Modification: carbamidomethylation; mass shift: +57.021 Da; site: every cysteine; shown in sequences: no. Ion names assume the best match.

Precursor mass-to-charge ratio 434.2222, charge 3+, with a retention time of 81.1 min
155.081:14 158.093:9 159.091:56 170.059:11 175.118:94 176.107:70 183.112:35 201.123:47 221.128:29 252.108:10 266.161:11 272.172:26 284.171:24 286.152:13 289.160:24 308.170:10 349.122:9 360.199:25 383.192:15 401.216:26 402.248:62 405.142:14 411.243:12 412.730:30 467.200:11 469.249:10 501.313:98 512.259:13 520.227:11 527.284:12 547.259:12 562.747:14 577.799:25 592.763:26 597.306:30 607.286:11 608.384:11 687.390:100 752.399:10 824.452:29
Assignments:
175.118 y1
289.160 y2
402.248 y3
501.313 y4
687.390 y5
824.452 y6
412.730 y6++
158.093 y1-NH3
221.128 a2
252.108 int(NH)
286.152 int(WV)
467.200 int(TNNH)
159.091 immonium W
Match: FTNNHWVINR
Certainty: 99%
Molecular formula: C59H85N19O15
Monoisotopic mass: 1299.6473 Da
Precursor error: -1.9 ppm
Bonds covered: 6 of 9
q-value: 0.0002
Protein match: Glucokinase (glk, Q9HZ46)
Taxon: Pseudomonas aeruginosa
Measured neutral mass: 1299.645 Da
Stretches of unproven order: F1-N4

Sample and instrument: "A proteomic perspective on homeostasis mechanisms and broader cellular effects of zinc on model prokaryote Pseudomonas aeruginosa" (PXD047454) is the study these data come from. Material from Pseudomonas aeruginosa PAO1 was analysed. Conditions of this sample: material: cells; medium: M9 minimal medium; time: 16 h (mid-log phase). Proteolytic enzyme: trypsin. Spectra from Q Exactive.